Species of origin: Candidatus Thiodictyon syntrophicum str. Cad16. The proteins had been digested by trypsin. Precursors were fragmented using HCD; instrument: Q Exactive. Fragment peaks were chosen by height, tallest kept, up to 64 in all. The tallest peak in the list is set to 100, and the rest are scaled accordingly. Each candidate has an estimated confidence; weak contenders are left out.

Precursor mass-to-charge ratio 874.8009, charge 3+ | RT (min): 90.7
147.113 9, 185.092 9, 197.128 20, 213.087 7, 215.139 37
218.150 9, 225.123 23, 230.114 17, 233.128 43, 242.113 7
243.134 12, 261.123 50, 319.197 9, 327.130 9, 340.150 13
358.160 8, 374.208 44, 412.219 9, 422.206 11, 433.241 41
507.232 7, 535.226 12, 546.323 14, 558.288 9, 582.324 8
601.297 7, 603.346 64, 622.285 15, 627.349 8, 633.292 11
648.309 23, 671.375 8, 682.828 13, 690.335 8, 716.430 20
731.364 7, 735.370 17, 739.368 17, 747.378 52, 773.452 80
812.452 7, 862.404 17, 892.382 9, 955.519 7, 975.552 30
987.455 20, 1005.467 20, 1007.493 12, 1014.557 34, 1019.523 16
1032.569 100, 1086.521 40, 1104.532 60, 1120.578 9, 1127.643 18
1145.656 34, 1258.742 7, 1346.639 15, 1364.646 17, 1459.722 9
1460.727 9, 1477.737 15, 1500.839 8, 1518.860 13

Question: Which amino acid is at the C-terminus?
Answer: That is lysine (K).

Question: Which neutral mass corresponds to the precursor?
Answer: That works out to 2621.381 Da: (m/z − 1.00728) × 3.

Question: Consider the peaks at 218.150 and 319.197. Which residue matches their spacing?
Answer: A difference of 101.047 is observed; it matches threonine (T), residue mass 101.048.

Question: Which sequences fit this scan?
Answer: ELDPDNAHLVPYLLGTTGLGINTAK 99%

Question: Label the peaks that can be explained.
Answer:
y1	147.113
internal-DP-CO	185.092
internal-VP	197.128
internal-DP	213.087
a2	215.139
y2	218.150
b2-H2O	225.123
internal-PY-CO	233.128
b2	243.134
internal-PY	261.123
y3	319.197
internal-PDN	327.130
b3-H2O	340.150
b3	358.160
internal-PYL	374.208
y4	433.241
internal-PDNAH	535.226
y5	546.323
b11++	601.297
y6	603.346
internal-PDNAHL	648.309
b12++	682.828
y7	716.430
b13++	739.368
y8	773.452
b8	892.382
y10	975.552
b9-H2O	987.455
b9	1005.467
y11-H2O	1014.557
y11	1032.569
b10-H2O	1086.521
b10	1104.532
y12-H2O	1127.643
y12	1145.656
y13	1258.742
b12-H2O	1346.639
b12	1364.646
b13-H2O	1459.722
b13-H2O M+1	1460.727
b13	1477.737
y15-H2O	1500.839
y15	1518.860
Another precursor seems to contribute: EIAQVGTISANSDDSIGNIIAEAM[Oxidation]GK/3 at m/z 874.10, with y4 422.206, y6 622.285, y7 735.370, b8 812.452, y10 1019.523